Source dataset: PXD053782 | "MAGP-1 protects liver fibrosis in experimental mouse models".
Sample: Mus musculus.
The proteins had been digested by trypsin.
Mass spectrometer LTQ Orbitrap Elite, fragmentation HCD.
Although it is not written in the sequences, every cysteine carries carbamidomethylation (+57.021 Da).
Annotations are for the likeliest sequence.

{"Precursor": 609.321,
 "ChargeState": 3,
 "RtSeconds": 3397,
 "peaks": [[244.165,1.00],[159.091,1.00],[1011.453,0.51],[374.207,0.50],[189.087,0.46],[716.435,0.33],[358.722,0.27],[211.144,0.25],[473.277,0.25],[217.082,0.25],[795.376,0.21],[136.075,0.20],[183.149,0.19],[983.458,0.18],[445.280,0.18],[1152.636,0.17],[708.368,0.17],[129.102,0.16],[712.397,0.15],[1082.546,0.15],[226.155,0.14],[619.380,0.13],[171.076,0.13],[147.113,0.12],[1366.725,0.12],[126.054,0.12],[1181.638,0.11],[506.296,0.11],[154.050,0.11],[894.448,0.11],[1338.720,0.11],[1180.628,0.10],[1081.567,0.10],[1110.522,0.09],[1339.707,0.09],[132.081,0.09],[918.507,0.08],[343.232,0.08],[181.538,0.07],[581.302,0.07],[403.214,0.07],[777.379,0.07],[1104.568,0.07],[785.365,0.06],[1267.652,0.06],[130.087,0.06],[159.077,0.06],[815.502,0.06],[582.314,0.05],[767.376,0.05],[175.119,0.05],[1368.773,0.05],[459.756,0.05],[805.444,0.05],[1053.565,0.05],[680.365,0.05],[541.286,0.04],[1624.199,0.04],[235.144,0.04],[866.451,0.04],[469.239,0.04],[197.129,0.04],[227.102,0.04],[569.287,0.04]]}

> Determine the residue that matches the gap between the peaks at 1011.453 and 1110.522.
Peak-to-peak difference 99.069; matches valine (V), residue mass 99.068.

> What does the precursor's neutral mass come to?
Take the m/z, subtract 1.00728, multiply what remains by 3, and you get 1824.941 Da.

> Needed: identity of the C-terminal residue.
Lysine, symbol K.

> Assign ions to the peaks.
{"129.102": "y1-18", "130.087": "y1-17", "136.075": "Y immonium", "147.113": "y1", "159.091": "W immonium", "183.149": "internal PL-28", "189.087": "a2", "197.129": "internal VP", "211.144": "internal PL", "217.082": "b2", "226.155": "y2-18", "227.102": "internal EP", "244.165": "y2", "343.232": "y3", "358.722": "y6^2", "374.207": "internal PLY", "473.277": "internal VPLY", "506.296": "y4", "569.287": "internal EWPR", "619.380": "y5", "708.368": "internal PREPQ[Deamidated]V", "712.397": "y12^2", "716.435": "y6", "805.444": "y13^2", "815.502": "y7", "983.458": "a8", "1011.453": "b8", "1110.522": "b9", "1152.636": "y10-18"}

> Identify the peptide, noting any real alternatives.
SEWPREPQ[Deamidated]VPLYVPK (high, 98%)

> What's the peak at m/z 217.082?
m/z 217.082 = b2; the first 2 residues (SE), charge 1+.

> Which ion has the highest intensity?
Peak at m/z 244.165, assigned y2: the last 2 residues (PK), charge 1+.

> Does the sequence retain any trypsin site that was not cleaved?
Yes, 1: after R5.